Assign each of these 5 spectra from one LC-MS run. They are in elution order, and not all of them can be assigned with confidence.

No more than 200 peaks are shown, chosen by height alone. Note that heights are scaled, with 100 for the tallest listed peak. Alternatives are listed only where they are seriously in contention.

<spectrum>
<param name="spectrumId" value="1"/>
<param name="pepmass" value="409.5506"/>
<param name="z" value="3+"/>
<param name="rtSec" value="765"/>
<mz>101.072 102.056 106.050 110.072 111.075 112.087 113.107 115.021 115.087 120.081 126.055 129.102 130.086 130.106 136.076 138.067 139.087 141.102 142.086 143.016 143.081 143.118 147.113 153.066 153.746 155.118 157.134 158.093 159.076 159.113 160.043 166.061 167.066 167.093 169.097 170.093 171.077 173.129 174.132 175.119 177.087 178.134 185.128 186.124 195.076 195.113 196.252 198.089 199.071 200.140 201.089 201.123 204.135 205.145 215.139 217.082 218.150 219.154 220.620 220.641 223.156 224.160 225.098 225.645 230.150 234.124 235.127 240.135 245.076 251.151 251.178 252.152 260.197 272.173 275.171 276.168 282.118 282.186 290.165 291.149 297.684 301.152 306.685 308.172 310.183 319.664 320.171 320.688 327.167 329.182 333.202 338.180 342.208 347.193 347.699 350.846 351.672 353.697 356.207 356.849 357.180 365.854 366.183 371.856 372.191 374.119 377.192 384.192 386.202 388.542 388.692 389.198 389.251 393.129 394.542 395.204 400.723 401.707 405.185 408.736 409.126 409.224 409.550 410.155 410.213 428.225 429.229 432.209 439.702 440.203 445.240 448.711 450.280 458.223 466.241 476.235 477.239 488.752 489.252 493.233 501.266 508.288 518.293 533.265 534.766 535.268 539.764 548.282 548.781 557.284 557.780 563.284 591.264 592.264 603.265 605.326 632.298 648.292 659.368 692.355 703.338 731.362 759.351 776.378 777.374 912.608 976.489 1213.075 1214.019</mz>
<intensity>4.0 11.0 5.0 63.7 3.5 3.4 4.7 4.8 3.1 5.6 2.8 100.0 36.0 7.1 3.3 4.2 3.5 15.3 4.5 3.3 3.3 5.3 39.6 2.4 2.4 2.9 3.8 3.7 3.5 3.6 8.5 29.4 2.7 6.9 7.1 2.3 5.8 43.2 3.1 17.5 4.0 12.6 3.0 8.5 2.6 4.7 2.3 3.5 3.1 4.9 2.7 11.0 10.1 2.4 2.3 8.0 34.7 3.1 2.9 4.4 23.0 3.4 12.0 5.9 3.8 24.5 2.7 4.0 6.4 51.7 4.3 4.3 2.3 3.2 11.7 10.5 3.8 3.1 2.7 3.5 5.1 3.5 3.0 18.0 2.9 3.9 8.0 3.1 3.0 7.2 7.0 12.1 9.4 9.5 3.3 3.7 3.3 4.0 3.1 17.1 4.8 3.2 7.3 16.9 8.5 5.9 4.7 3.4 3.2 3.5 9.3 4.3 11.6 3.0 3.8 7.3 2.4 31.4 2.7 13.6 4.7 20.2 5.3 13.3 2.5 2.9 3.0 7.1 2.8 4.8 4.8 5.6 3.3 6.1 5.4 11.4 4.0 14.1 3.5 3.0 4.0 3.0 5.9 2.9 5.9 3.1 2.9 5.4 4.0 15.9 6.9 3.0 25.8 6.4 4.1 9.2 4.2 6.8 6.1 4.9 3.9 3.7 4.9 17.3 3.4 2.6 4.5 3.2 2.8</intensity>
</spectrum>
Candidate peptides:
#1 LHSIK[+57.0215]DEEAK: likely, 70%
#2 LHSIKD[+57.0215]EEAK: long shot, 5%
Observed mass: 1225.630 Da
Fragment assignments (first sequence): y1 = 147.11, y2 = 218.15, y3 = 347.19, y4 = 476.24, y5 = 591.26, y6 = 776.38, y6++ = 388.69, y7++ = 445.24, y8 = 976.49, y8++ = 488.75, y9++ = 557.28, y9+++ = 371.86, b2 = 251.15, b3 = 338.18, y1-H2O = 129.10, y1-NH3 = 130.09, y2-H2O = 200.14, y2-NH3 = 201.12, y3-H2O = 329.18, y4-H2O = 458.22, y6-NH3 = 759.35, y9-H2O++ = 548.28, b3-H2O = 320.17, a2 = 223.16, a3 = 310.18, parent+++ = 409.55, DEE internal = 374.12, SIK[+57.0215]D internal = 501.27, immonium E = 102.06, immonium H = 110.07, immonium H isotope = 111.08, y1-H2O isotope = 130.11, y2 isotope = 219.15, a2 isotope = 224.16, b2 isotope = 252.15, y9+++ isotope = 372.19, y4 isotope = 477.24, y8++ isotope = 489.25, y9-H2O++ isotope = 548.78, y9++ isotope = 557.78, y5 isotope = 592.26

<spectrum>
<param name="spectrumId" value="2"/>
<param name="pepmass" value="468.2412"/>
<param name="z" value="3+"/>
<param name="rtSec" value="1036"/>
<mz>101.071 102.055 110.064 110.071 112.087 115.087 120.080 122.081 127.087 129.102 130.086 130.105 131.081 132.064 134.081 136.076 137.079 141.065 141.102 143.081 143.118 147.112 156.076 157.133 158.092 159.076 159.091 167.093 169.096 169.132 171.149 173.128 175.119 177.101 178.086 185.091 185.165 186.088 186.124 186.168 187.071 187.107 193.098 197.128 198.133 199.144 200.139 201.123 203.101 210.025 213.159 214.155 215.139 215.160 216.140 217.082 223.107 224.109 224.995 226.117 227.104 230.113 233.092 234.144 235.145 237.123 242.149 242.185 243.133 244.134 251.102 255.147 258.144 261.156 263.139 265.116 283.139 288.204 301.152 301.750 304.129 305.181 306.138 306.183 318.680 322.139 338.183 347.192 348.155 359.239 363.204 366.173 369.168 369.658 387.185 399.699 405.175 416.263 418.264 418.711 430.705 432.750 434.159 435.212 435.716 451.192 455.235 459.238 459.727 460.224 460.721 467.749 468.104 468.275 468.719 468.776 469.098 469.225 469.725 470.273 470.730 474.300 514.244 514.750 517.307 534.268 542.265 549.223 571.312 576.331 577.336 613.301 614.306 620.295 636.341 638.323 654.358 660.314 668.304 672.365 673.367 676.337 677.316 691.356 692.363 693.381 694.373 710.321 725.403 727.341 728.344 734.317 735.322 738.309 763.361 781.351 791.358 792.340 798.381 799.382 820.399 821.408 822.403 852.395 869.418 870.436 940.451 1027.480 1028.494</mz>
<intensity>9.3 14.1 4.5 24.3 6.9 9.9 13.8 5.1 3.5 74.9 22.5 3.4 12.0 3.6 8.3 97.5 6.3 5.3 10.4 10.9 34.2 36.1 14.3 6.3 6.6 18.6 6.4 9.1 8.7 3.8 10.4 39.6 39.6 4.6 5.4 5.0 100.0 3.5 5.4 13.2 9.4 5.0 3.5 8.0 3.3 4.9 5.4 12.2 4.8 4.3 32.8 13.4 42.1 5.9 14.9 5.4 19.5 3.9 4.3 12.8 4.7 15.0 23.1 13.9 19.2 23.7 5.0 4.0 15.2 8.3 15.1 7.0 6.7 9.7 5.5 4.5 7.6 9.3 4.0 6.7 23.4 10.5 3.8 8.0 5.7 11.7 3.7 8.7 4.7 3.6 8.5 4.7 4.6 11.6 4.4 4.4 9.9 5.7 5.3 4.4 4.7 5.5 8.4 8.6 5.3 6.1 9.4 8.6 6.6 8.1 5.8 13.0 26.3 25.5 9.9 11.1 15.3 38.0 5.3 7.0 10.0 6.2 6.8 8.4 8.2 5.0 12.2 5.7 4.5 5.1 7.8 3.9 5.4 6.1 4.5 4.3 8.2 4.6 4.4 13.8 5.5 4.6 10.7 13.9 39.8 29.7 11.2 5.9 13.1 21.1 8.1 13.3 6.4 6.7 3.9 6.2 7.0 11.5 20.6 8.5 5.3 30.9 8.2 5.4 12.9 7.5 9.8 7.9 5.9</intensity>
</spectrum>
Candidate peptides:
#1 LVYSAAANASH[+57.0215]NK: very likely, 90%
Modified residues: carbamidomethylation on H11 | Observed mass: 1401.702 Da
Fragment assignments: y1 = 147.11, y2 = 261.16, y2++ = 131.08, y3 = 455.24, y4 = 542.27, y5 = 613.30, y6 = 727.34, y7 = 798.38, y7++ = 399.70, y8 = 869.42, y8++ = 435.21, y9 = 940.45, y9++ = 470.73, y10 = 1027.48, y10++ = 514.24, b2 = 213.16, y1-H2O = 129.10, y1-NH3 = 130.09, y6-NH3 = 710.32, y7-NH3 = 781.35, y8-NH3 = 852.40, b12-NH3++ = 620.30, a2 = 185.17, SAA internal = 230.11, YSA-H2O internal = 304.13, YSA internal = 322.14, immonium H = 110.07, immonium Y = 136.08, y1-H2O isotope = 130.11, immonium Y isotope = 137.08, a2 isotope = 186.17, y8++ isotope = 435.72, y10++ isotope = 514.75, y6 isotope = 728.34, y7 isotope = 799.38

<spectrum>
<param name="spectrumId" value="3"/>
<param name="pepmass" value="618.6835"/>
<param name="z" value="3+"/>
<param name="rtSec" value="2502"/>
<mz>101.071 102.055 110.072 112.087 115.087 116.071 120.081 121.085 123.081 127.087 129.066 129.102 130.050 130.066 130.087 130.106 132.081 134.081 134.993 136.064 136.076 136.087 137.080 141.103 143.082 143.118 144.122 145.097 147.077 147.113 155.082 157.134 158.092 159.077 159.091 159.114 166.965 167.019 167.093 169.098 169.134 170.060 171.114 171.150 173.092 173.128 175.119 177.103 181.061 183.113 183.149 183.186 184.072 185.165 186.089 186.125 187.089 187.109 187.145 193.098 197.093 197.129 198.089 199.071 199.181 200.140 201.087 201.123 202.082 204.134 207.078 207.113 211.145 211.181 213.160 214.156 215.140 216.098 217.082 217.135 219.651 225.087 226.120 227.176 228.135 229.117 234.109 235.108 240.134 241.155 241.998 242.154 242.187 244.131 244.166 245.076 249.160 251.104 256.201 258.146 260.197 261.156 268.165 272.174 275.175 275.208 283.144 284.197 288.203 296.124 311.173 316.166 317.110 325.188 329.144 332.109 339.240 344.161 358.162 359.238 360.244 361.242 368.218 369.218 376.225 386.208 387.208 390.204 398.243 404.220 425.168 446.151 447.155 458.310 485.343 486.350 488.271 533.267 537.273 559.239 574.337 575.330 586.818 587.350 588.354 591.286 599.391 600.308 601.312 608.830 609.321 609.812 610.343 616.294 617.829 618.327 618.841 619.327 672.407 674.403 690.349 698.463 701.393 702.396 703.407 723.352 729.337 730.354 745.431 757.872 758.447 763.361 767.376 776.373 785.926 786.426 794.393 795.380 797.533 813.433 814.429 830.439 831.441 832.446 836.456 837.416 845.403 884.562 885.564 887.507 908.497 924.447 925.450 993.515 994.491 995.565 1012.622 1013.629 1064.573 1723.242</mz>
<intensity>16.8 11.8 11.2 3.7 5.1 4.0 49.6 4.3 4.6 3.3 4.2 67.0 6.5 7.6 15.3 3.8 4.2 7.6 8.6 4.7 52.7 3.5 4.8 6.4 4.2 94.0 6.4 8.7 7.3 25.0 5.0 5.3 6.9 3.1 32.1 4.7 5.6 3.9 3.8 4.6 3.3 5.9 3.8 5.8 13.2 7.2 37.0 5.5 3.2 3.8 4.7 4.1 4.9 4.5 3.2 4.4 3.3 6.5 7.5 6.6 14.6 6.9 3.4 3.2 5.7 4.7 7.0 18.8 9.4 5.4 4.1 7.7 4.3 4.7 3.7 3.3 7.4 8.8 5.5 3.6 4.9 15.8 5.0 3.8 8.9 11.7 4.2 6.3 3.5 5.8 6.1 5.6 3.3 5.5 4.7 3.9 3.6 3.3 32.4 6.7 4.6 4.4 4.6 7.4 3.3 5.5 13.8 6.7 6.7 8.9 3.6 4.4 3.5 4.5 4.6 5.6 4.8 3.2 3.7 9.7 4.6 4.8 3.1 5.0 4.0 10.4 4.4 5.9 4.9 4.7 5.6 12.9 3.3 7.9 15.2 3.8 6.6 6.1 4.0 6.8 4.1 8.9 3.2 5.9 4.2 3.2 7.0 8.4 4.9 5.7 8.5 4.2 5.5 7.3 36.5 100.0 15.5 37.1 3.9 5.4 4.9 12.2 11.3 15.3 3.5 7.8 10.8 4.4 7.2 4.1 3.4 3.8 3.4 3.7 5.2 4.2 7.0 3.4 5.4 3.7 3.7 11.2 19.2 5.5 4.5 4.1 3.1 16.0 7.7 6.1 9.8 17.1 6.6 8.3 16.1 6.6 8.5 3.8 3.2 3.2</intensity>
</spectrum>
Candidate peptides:
#1 [+57.0215]-IINSDEIQSVVNPIKK: likely, 70%
Observed mass: 1853.029 Da
Fragment assignments: y1 = 147.11, y2 = 275.21, y4 = 485.34, y5 = 599.39, y6 = 698.46, y7 = 797.53, y8 = 884.56, y9 = 1012.62, y14++ = 785.93, b1 = 171.11, b2 = 284.20, b3 = 398.24, b5 = 600.31, b6 = 729.34, y1-H2O = 129.10, y1-NH3 = 130.09, a1 = 143.12, a2 = 256.20, VNP internal = 311.17, NSD internal = 317.11, NPI internal = 325.19, SDE internal = 332.11, PIK internal = 339.24, DEI internal = 358.16, NSDE internal = 446.15, immonium Q = 101.07, immonium E = 102.06, a1 isotope = 144.12, NSDE internal isotope = 447.16, y4 isotope = 486.35, b5 isotope = 601.31, y14++ isotope = 786.43, y8 isotope = 885.56, y9 isotope = 1013.63

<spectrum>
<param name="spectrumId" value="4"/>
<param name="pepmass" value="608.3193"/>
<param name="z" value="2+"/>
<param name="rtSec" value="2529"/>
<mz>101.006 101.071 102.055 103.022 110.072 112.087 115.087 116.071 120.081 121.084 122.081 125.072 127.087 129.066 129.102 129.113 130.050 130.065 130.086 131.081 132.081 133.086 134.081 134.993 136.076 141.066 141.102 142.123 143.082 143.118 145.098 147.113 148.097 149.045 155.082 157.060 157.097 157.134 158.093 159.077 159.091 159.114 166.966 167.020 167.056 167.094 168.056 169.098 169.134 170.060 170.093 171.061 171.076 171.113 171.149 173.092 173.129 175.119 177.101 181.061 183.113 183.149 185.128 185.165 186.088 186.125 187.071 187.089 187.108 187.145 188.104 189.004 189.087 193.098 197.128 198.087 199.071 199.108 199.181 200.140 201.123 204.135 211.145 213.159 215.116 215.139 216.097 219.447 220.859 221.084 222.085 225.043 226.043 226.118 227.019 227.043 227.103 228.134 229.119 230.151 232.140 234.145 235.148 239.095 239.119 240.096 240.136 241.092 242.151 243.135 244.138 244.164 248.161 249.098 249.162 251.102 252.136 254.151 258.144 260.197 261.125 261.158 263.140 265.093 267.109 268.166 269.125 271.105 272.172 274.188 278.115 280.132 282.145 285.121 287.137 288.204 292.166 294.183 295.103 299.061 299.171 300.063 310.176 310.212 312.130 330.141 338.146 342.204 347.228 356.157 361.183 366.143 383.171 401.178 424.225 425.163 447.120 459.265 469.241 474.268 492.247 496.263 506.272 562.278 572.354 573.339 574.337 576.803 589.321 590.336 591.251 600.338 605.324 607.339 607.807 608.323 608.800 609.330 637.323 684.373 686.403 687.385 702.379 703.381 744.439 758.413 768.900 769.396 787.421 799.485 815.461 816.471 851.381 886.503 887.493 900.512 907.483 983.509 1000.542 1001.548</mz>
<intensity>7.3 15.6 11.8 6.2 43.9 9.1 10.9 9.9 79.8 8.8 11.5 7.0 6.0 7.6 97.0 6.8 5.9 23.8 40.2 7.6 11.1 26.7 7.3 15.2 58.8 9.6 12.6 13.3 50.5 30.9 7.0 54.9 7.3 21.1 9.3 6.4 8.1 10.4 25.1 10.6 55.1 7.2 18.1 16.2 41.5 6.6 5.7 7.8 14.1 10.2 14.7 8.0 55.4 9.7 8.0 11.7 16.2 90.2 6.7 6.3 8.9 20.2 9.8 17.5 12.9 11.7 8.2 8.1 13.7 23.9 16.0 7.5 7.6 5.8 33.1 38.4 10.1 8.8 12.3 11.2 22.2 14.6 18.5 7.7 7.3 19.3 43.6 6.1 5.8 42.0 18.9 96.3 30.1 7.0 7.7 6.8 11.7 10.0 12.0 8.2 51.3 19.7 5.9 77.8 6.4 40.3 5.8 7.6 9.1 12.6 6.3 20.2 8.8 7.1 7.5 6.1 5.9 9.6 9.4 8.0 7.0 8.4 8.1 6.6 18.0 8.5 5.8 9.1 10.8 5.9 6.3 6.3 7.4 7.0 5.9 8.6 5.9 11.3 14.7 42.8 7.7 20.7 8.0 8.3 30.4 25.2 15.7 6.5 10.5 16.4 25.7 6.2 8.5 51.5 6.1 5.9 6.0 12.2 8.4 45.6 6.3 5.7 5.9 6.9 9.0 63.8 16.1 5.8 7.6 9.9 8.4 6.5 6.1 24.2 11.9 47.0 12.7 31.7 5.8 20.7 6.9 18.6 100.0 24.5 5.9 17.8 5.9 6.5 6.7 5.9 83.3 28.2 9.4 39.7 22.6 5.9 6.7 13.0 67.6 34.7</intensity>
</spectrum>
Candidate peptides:
#1 [+57.0215]-GTNALEVLEGR: likely, 75%
Observed mass: 1214.624 Da
Fragment assignments: y1 = 175.12, y2 = 232.14, y3 = 361.18, y4 = 474.27, y5 = 573.34, y6 = 702.38, y7 = 815.46, y8 = 886.50, y9 = 1000.54, b2 = 216.10, b3 = 330.14, b4 = 401.18, y1-NH3 = 158.09, y2-NH3 = 215.12, y6-H2O = 684.37, y9-NH3 = 983.51, b2-H2O = 198.09, b3-H2O = 312.13, b4-H2O = 383.17, a2 = 188.10, parent++ = 608.32, TNA-H2O internal = 269.13, TNA internal = 287.14, NAL internal = 299.17, LEV internal = 342.20, immonium E = 102.06, immonium R-NH3 = 112.09, immonium R = 129.11, y5 isotope = 574.34, y6 isotope = 703.38, y7 isotope = 816.47, y9 isotope = 1001.55

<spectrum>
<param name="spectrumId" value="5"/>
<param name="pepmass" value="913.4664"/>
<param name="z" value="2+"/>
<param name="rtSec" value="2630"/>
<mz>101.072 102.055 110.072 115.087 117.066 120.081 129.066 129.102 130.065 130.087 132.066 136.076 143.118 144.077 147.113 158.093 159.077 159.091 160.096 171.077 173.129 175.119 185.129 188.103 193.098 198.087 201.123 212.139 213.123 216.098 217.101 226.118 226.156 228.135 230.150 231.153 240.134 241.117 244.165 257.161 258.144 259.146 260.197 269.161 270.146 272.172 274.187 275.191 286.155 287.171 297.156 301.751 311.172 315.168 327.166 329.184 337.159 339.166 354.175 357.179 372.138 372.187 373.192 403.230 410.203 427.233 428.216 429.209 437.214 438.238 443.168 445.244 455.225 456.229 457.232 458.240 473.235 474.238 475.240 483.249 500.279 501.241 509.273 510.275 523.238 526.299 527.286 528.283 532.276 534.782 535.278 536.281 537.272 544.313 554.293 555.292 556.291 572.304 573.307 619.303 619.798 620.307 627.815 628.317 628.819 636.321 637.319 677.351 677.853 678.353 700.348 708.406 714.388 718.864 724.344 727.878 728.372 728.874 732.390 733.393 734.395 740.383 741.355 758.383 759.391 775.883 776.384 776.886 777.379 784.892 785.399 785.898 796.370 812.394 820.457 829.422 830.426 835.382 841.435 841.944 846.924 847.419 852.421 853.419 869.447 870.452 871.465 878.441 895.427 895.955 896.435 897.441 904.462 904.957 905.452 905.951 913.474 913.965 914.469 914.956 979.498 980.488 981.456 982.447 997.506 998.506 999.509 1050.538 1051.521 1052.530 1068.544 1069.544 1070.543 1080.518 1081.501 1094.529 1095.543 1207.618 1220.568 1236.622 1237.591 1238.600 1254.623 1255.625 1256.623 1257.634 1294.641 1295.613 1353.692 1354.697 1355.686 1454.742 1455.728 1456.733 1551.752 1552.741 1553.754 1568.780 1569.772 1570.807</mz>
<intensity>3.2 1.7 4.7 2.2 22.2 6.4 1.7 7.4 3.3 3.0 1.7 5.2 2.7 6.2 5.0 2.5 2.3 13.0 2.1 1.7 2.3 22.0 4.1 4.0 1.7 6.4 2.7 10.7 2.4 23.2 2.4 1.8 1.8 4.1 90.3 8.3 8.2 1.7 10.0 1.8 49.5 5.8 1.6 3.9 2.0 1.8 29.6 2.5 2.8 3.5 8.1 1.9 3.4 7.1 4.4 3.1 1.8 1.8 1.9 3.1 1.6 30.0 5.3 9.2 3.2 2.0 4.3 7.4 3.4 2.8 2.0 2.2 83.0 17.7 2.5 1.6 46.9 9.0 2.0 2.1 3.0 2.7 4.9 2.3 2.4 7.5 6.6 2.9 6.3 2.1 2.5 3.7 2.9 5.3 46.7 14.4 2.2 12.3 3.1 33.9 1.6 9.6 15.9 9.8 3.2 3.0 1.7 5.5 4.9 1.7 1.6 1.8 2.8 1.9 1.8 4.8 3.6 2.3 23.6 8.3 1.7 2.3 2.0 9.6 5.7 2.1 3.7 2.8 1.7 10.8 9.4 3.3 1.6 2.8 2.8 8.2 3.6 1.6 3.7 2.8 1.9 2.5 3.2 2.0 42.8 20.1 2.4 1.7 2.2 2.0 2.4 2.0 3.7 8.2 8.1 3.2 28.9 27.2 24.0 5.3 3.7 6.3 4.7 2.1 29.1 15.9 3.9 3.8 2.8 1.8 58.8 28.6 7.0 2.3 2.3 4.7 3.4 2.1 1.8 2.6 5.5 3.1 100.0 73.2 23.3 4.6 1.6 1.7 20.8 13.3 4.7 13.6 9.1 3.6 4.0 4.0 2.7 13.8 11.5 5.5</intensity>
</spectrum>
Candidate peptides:
#1 [+57.0215]-SLNTVWAQHLSEEVR: very likely, 90%
Modified residues: carbamidomethylation on the N-terminus | Observed mass: 1824.918 Da
Fragment assignments: y1 = 175.12, y2 = 274.19, y3 = 403.23, y4 = 532.28, y5 = 619.30, y6 = 732.39, y7 = 869.45, y8 = 997.51, y9 = 1068.54, y10 = 1254.62, y10++ = 627.82, y11 = 1353.69, y11++ = 677.35, y12 = 1454.74, y12++ = 727.88, y13 = 1568.78, y13++ = 784.89, y14++ = 841.44, b2 = 258.14, b3 = 372.19, b4 = 473.24, b5 = 572.30, b6 = 758.38, b7 = 829.42, b9 = 1094.53, b10 = 1207.62, y1-NH3 = 158.09, y2-NH3 = 257.16, y7-NH3 = 852.42, y8-H2O = 979.50, y8-NH3 = 980.49, y9-H2O = 1050.54, y9-NH3 = 1051.52, y10-H2O = 1236.62, y10-NH3 = 1237.59, y12-H2O++ = 718.86, y13-NH3 = 1551.75, y13-H2O++ = 775.88, y13-NH3++ = 776.38, b2-H2O = 240.13, b3-H2O = 354.18, b4-H2O = 455.23, b5-H2O = 554.29, b6-NH3 = 741.36, b7-NH3 = 812.39, a1 = 117.07, a2 = 230.15, a5 = 544.31, parent-H2O++ = 904.46, parent-NH3++ = 904.96, TV-CO internal = 173.13, NT-CO internal = 188.10, NT-H2O internal = 198.09, TV internal = 201.12, NT internal = 216.10, LN internal = 228.14, VW internal = 286.16, NTV-H2O internal = 297.16, LNT-H2O internal = 311.17, NTV internal = 315.17, LNT internal = 329.18, AQH internal = 337.16, TVWA internal = 458.24, WAQH internal = 523.24, immonium Q = 101.07, immonium E = 102.06, immonium H = 110.07, immonium W = 159.09, immonium W isotope = 160.10, NT internal isotope = 217.10, a2 isotope = 231.15, b2 isotope = 259.15, y2 isotope = 275.19, b3 isotope = 373.19, b4-H2O isotope = 456.23, b4-H2O 2nd isotope = 457.23, b4 isotope = 474.24, b4 2nd isotope = 475.24, b5-H2O isotope = 555.29, b5-H2O 2nd isotope = 556.29, b5 isotope = 573.31, y5 isotope = 620.31, y10++ isotope = 628.32, y10++ 2nd isotope = 628.82, y11++ isotope = 677.85, y11++ 2nd isotope = 678.35, y6 isotope = 733.39, y6 2nd isotope = 734.40, b6 isotope = 759.39, y13-NH3++ isotope = 776.89, y13++ isotope = 785.40, y13++ 2nd isotope = 785.90, b7 isotope = 830.43, y14++ isotope = 841.94, y7-NH3 isotope = 853.42, y7 isotope = 870.45, parent-NH3++ isotope = 905.45, parent-NH3++ 2nd isotope = 905.95, y8 isotope = 998.51, y8 2nd isotope = 999.51, y9-NH3 isotope = 1052.53, y9 isotope = 1069.54, y9 2nd isotope = 1070.54, y10-NH3 isotope = 1238.60, y10 isotope = 1255.63, y10 2nd isotope = 1256.62, y10 3rd isotope = 1257.63, y11 isotope = 1354.70, y13 isotope = 1569.77

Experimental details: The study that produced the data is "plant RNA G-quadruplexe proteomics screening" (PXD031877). The analysed material came from Arabidopsis thaliana. Sample details: material: 7-day-old seedling lysate. The digestion used trypsin. Data acquired on Q Exactive HF-X.